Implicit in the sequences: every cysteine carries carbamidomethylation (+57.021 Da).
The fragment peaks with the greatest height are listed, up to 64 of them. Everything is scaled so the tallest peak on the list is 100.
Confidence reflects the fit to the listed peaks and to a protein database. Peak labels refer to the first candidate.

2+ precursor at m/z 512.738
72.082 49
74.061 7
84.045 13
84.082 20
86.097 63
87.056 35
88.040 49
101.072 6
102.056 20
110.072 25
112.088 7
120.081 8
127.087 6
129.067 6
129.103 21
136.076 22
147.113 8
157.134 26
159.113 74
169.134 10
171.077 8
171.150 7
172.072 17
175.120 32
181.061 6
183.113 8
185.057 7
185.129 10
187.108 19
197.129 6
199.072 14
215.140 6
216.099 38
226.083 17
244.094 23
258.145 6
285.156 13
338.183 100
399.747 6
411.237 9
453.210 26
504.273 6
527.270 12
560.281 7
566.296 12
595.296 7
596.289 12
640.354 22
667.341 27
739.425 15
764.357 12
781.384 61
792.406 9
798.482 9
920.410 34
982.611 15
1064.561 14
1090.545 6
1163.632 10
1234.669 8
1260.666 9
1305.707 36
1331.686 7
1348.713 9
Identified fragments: 74.061 Imm-T, 84.045 Imm-E-18, 86.097 Imm-L/I, 87.056 a(1), 88.040 Imm-D, 102.056 Imm-E, 112.088 Imm-R-17, 136.076 Imm-Y, 175.120 y(1), 216.099 a(2), 226.083 b(2)-18, 244.094 b(2), 338.183 y(2), 453.210 y(3), 566.296 y(4), 667.341 y(5), 764.357 y(6)-17, 781.384 y(6)
Assignment: NENTLDYR
Posterior probability: 0.50
Other possibilities: NENTIDYR (confidence 0.50)
I/L variants: identical fragment masses.

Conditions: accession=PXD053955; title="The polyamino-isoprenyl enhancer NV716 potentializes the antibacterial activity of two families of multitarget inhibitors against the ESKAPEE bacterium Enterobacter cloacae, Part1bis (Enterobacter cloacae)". Organism(s): Enterobacter cloacae. Recorded for this sample: strain: ATCC 23355; material: cell lysate; extract: streptavidin enrichment of click-labelled proteins. Proteolysis was carried out with trypsin. Tandem mass spectra were obtained on Q Exactive Plus. Processing: isotope clusters collapsed and converted to charge 1; other peaks left as measured.